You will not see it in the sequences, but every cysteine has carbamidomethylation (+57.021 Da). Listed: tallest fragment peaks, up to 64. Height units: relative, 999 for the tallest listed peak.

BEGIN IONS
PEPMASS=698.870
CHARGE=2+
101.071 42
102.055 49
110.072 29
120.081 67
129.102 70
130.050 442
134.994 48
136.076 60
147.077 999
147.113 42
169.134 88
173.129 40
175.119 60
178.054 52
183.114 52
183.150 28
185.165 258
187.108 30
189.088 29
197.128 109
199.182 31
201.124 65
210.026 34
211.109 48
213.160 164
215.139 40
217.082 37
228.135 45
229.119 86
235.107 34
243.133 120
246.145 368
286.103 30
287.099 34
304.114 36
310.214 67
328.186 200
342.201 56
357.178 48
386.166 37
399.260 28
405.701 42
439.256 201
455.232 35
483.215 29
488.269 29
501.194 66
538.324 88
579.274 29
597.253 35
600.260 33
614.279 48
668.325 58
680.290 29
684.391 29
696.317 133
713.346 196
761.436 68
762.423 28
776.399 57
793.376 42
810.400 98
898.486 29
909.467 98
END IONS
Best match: VIDVDGNPVIEVQ
Probability correct: 0.99
Alternative assignments: none
Mods: none
Elemental formula: C61H101N15O22
Explained intensity: 73%
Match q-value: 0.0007
Order not fixed by the main ion series: V1-I2, V4-N7, I10-E11
Peak assignments:
147.077  y(1)
246.145  y(2)
488.269  y(4)
684.391  y(6)
213.160  b(2)
328.186  b(3)
713.346  b(7)
810.400  b(8)
909.467  b(9)
130.050  y(1)-NH3
228.135  y(2)-H2O
229.119  y(2)-NH3
357.178  y(3)-H2O
696.317  b(7)-NH3
793.376  b(8)-NH3
185.165  a(2)
169.134  internal PV-CO
197.128  internal PV
215.139  internal IE-CO
243.133  internal IE
287.099  internal DGN
310.214  internal PVI
342.201  internal VIE
386.166  internal VDGN
439.256  internal PVIE
538.324  internal PVIEV
101.071  imm. Q
102.055  imm. E

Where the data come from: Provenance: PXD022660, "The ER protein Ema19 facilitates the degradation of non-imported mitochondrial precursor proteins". Species listed for the study: Chlamydomonas reinhardtii and Saccharomyces cerevisiae. Conditions of this sample: material: cell lysate; medium: full medium with 2% glucose; extract: GFP-Trap co-immunoprecipitation, on-bead tryptic digest. Digestion protease: trypsin. Recorded on Q Exactive HF. Fragments with a clear isotope pattern were recalculated as singly charged ions.